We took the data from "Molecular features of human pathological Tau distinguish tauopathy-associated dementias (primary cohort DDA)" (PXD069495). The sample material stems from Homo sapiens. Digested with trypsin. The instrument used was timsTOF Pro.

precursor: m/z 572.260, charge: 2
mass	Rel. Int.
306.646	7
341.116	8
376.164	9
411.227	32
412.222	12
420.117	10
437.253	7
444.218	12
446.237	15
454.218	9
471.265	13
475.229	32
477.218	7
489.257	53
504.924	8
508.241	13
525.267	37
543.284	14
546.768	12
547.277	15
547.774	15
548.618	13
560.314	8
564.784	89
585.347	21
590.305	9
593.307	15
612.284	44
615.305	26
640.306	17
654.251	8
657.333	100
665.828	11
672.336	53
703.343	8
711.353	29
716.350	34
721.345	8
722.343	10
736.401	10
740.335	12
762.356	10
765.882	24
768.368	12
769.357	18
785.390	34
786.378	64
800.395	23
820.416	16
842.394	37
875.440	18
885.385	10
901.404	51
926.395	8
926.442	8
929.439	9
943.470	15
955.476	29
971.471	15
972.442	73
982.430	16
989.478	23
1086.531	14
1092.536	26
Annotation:
411.227	y3+
525.267	y4+
672.336	y5+
786.378	y6+
901.404	y7+
972.442	y8+
508.241	y4-NH3+
768.368	y6-H2O+
769.357	y6-NH3+
376.164	int. NFN
Candidates: {"GNADNFNYTK": "very high, 99%"}
Modifications: none
Formula: C49H70N14O18
Theoretical neutral mass: 1142.4993 Da
Bond coverage: 6 of 9
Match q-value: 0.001
Source protein: Unconventional myosin-Va (MYO5A, Q9Y4I1)
Protein positions: 280-289
Protein's organism: Homo sapiens
Cleavage: one end was not made by the enzyme
Residues the ladder does not order: G1-N2, Y8-K10